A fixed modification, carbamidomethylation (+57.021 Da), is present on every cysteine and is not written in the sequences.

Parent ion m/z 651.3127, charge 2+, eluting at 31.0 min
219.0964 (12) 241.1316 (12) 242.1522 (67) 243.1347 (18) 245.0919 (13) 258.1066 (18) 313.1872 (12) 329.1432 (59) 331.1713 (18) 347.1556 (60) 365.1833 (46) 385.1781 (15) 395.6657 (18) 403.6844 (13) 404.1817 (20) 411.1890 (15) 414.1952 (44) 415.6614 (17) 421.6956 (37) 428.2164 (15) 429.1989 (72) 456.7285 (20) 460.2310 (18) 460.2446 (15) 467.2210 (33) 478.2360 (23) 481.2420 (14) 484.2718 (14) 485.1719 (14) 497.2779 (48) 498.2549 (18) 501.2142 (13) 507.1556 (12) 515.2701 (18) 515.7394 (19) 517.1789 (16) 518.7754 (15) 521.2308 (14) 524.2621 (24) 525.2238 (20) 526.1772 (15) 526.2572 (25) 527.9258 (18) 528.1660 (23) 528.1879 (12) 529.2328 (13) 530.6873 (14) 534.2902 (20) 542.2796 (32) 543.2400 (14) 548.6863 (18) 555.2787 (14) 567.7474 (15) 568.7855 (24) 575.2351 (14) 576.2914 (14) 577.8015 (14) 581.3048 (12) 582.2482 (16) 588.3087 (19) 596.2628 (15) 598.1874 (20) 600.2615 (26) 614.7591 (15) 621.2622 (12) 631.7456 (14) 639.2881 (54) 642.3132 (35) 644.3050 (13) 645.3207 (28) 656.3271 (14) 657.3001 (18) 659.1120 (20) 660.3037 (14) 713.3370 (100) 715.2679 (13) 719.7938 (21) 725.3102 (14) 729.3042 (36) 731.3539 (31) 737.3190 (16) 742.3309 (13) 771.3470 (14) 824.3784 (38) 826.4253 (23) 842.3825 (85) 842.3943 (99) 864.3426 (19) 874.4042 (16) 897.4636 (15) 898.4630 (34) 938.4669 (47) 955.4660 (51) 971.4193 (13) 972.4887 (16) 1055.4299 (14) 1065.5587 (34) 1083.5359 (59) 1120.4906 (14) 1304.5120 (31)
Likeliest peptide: ELADIDGQIQAE
Reliability: 99%
Other candidates: none
Molecular formula: C54H88N14O23
Theoretical neutral mass: 1300.6147 Da
Cleavages seen: 8 of 11
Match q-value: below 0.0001
Organism: Caulobacter vibrioides
Neutral mass: 1300.611 Da
Specificity: one end was not made by the enzyme
Residues the ladder does not order: E1-L2, A3-D4, A11-E12
Annotated peaks: y2+ = 219.0964, y3+ = 347.1556, y4+ = 460.2446, y5+ = 588.3087, y6+ = 645.3207, b2+ = 243.1347, b4+ = 429.1989, b5+ = 542.2796, b6+ = 657.3001, b8+ = 842.3943, b9+ = 955.4660, b10+ = 1083.5359, y3-H2O+ = 329.1432, y7-H2O+ = 742.3309, y9-NH3+ = 971.4193, b4-H2O+ = 411.1890, b5-H2O+ = 524.2621, b6-H2O+ = 639.2881, b8-H2O+ = 824.3784, precursor-H2O++ = 642.3132, int(IQA) = 313.1872

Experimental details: The sample was obtained from Caulobacter vibrioides NA1000. Sample conditions: strain: NA1000; medium: PYE. The enzyme used for digestion was trypsin. The experiment used timsTOF Pro as its mass spectrometer.